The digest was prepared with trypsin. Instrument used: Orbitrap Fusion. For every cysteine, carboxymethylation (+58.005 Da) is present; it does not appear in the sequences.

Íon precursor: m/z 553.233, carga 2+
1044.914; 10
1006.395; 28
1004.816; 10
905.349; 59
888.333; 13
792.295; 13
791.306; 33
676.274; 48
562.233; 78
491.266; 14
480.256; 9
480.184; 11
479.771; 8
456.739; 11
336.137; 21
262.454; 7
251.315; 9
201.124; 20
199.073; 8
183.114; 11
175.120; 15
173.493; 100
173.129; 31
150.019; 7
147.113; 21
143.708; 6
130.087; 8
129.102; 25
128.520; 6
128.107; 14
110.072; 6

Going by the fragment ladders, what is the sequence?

Precursor neutral mass is 1104.451 Da (m/z 553.233, charge state 2+).

y series, read from the C-terminus, beginning at water plus a proton (19.018):
y1 175.120: +156.102 = R
y2 336.137: +161.017 = C(+58.01)
y4 562.233: +226.096 = possibly E + P (order not shown)
y5 676.274: +114.041 = N
y6 791.306: +115.032 = D
y7 905.349: +114.043 = N
y8 1006.395: +101.046 = T
The last y ion falls 99.06 short of MH+, which corresponds to V

From these steps alone: VTNDN<226.096>CR.

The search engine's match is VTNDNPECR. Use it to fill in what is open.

PE weighs 226.095, for the gap of 226.096.
Whole peptide: calculated 1104.451 Da, measured 1104.451.

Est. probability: 99%
Fragment matches:
562.233 → y4
905.349 → y7
676.274 → y5
791.306 → y6
173.129 → a2
1006.395 → y8
336.137 → y2
201.124 → b2
175.120 → y1
888.333 → y7-NH3
183.114 → b2-H2O